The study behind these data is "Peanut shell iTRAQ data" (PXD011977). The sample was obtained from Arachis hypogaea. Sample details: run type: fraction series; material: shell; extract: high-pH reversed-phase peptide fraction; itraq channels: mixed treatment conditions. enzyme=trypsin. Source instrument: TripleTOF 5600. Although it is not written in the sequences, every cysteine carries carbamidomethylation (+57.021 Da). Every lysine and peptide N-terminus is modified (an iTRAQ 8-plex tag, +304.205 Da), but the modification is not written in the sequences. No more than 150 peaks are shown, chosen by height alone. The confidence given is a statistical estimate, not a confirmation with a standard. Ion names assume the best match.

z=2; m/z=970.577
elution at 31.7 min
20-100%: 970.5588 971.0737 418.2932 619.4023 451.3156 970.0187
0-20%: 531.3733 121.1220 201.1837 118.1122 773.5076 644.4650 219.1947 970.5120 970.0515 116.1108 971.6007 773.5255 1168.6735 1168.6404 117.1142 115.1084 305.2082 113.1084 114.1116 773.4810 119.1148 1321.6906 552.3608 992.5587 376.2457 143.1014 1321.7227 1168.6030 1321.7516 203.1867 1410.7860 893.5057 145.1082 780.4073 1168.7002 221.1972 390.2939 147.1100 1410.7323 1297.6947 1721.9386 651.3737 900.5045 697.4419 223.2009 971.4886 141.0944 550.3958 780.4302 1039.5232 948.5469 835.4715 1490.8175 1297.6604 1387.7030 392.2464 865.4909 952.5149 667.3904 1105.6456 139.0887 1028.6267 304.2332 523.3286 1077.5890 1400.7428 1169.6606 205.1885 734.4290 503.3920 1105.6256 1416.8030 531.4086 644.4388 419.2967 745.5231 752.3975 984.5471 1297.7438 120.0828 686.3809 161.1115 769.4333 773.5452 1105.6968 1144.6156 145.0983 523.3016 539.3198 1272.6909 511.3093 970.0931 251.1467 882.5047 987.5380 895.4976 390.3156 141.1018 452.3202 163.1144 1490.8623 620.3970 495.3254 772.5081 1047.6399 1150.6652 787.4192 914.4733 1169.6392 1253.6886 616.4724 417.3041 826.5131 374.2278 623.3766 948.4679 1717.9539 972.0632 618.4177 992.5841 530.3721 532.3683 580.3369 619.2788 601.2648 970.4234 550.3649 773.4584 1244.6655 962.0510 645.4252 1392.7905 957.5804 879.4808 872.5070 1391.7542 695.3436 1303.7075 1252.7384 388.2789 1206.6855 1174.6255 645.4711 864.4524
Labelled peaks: 451.3156 = y1 | 619.4023 = y3 | 734.4290 = y4 | 835.4715 = y5 | 948.5469 = y6 | 1047.6399 = y7 | 376.2457 = b1 | 523.3286 = b2 | 580.3369 = b3 | 651.3737 = b4 | 780.4302 = b5 | 893.5057 = b6 | 992.5587 = b7 | 1105.6456 = b8 | 1206.6855 = b9 | 1321.7227 = b10 | 1303.7075 = b10-H2O | 1400.7428 = b11-H2O | 495.3254 = a2 | 623.3766 = a4 | 962.0510 = prec-NH3^2+ | 970.5588 = prec^2+ | 305.2082 = whole tag | 113.1084 = reporter ion | 114.1116 = reporter ion | 115.1084 = reporter ion | 116.1108 = reporter ion | 117.1142 = reporter ion | 118.1122 = reporter ion | 119.1148 = reporter ion | 121.1220 = reporter ion | 452.3202 = y1 M+1
Candidate peptides:
1. AFGAELVLTDPAK [very high]
Modified residues: only the fixed ones; Elemental formula: C75[13C]14H146N20[15N]2O25; Calculated mass: 1939.1240 Da; Share of listed intensity explained: 35%; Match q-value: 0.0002
Probable second peptide in the scan: SFFTISGEVDTK [z=2] - 552.3608 = y2 | 667.3904 = y3 | 686.3809 = b3 | 787.4192 = b4 | 895.4976 = y5 | 900.5045 = b5 | 952.5149 = y6 | 987.5380 = b6 | 1253.6886 = y9 | 1387.7030 = b10